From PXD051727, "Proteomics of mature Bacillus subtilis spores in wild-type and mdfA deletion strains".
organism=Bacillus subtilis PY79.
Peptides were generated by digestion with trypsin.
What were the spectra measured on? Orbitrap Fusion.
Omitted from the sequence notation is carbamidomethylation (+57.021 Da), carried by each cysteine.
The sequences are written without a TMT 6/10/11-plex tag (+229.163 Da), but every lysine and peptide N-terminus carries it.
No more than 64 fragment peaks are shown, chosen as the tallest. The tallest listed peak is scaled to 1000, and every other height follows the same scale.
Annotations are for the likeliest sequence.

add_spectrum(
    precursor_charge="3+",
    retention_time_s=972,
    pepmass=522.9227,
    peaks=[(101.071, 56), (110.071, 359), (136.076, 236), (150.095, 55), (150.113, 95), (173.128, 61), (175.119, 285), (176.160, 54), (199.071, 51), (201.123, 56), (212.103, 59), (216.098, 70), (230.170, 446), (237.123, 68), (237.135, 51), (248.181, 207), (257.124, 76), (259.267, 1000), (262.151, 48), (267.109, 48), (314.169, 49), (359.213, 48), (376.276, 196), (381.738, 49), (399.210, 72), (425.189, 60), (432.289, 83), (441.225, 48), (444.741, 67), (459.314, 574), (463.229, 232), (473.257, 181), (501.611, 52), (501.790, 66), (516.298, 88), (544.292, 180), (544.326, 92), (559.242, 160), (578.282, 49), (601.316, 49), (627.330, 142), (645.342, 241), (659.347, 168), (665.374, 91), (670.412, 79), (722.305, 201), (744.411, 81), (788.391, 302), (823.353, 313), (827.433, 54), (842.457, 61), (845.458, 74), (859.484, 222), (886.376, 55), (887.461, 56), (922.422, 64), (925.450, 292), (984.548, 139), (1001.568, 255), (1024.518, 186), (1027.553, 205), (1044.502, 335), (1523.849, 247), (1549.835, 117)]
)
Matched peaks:
y1 +R 175.119
y2 +S 262.151
y3 +H 399.210
y4 +C 559.242
y5 +Y 722.305
y6 +T 823.353
y7 +V 922.422
b1 +E 359.213
b2 +N 473.257
b3 +A 544.292
b4 +T 645.342
b5 +V 744.411
b6 +T 845.458
b4-H2O 627.330
a3 516.298
immonium H 110.071
immonium Y 136.076
intact tag 230.170
First choice: ENATVTYCHSR (0.99)
Modifications: only the fixed ones
Molecular formula: C62[13C]4H104N19[15N]O22S
Monoisotopic mass: 1565.7459 Da
Intensity explained: 33%
Cleavages seen: 10 of 10
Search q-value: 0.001
Protein match: Bifunctional protein FolD (folD, P54382)
Protein positions: 181-191
Measured neutral mass: 1565.746 Da
Termini: one end was not made by the enzyme
Order not fixed by the main ion series: none